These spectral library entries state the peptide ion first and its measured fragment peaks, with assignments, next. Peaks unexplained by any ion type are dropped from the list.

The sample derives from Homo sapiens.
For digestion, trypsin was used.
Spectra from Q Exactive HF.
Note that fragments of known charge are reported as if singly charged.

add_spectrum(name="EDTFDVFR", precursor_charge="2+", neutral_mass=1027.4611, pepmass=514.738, peaks=[(158.092,12.0,"y1-NH3"),(175.119,44.5,"y1"),(217.081,20.7,"a2"),(227.067,11.1,"b2-H2O"),(245.076,10.3,"b2"),(305.160,15.5,"y2-NH3"),(322.187,30.3,"y2"),(328.113,13.0,"b3-H2O"),(421.256,66.3,"y3"),(536.283,100.0,"y4"),(683.353,42.0,"y5"),(784.399,26.8,"y6")])
Est. probability: 99%

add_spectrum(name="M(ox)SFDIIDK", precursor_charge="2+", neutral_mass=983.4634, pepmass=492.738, peaks=[(147.113,54.4,"y1"),(201.125,26.8,"DI-CO internal"),(207.080,20.2,"a2"),(229.118,26.0,"DI internal"),(235.074,18.5,"b2"),(244.129,14.3,"y2-H2O"),(262.139,100.0,"y2"),(263.102,12.0,"FD internal"),(332.123,17.9,"SFD-H2O internal"),(350.134,26.1,"SFD internal"),(375.222,52.9,"y3"),(488.304,34.5,"y4"),(497.169,15.0,"b4"),(603.337,64.1,"y5"),(750.401,21.6,"y6"),(837.436,13.0,"y7")])
Est. probability: 99%

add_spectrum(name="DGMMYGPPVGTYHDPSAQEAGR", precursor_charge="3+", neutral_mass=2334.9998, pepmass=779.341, peaks=[(155.081,6.1,"GP internal"),(175.119,4.2,"y1"),(253.093,3.8,"HD internal"),(304.096,22.4,"b3"),(815.400,100.0,"y8"),(930.421,8.5,"y9"),(1067.491,10.9,"y10"),(1230.547,5.8,"y11"),(1388.606,11.2,"y13"),(1487.680,4.7,"y14"),(1584.726,29.9,"y15"),(1681.784,30.4,"y16"),(1738.805,12.3,"y17")])
Est. probability: 99%

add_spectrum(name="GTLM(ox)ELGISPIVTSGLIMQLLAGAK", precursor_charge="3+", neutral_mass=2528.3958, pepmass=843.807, peaks=[(147.112,22.5,"y1"),(183.149,33.7,"PI-CO internal"),(211.143,17.7,"PI internal"),(242.150,14.5,"QL internal"),(254.148,13.4,"b3-H2O"),(258.144,21.7,"y3-NH3"),(260.106,15.3,"MQ internal"),(261.127,14.8,"LM(ox) internal"),(275.170,43.9,"y3"),(310.212,12.5,"PIV internal"),(346.207,45.5,"y4"),(373.190,21.7,"IMQ internal"),(459.289,30.7,"y5"),(530.226,12.5,"b5-H2O"),(548.239,11.9,"b5"),(572.375,25.8,"y6"),(597.321,14.5,"b6-CH4SO"),(643.310,15.3,"b6-H2O"),(661.324,12.3,"b6"),(683.407,14.8,"y7-NH3"),(700.443,20.3,"y7"),(831.470,100.0,"y8"),(900.447,16.1,"b9-H2O"),(944.568,51.1,"y9"),(1114.652,47.2,"y11"),(1201.701,20.6,"y12"),(1302.738,41.2,"y13")])
Est. probability: 99%

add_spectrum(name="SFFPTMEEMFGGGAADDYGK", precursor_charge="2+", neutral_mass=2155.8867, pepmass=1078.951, peaks=[(147.112,22.1,"y1"),(171.112,24.9,"PT-CO internal"),(181.096,21.3,"PT-H2O internal"),(199.107,29.8,"PT internal"),(204.134,30.2,"y2"),(207.113,74.9,"a2"),(235.107,55.5,"b2"),(261.090,13.4,"ME internal"),(279.098,13.9,"DY internal"),(346.178,12.4,"FPT internal"),(367.199,33.7,"y3"),(459.191,24.1,"PTME internal"),(482.222,35.0,"y4"),(588.234,30.4,"PTMEE internal"),(597.250,20.9,"y5"),(668.290,37.1,"y6"),(719.276,14.3,"PTMEEM internal"),(853.367,45.5,"y9"),(910.388,100.0,"y10"),(1057.455,82.1,"y11"),(1188.500,39.7,"y12"),(1299.536,12.4,"y13-H2O"),(1317.558,30.8,"y13"),(1446.573,19.7,"y14"),(1577.631,16.7,"y15"),(1678.684,15.2,"y16"),(1775.736,12.7,"y17")])
Est. probability: 99%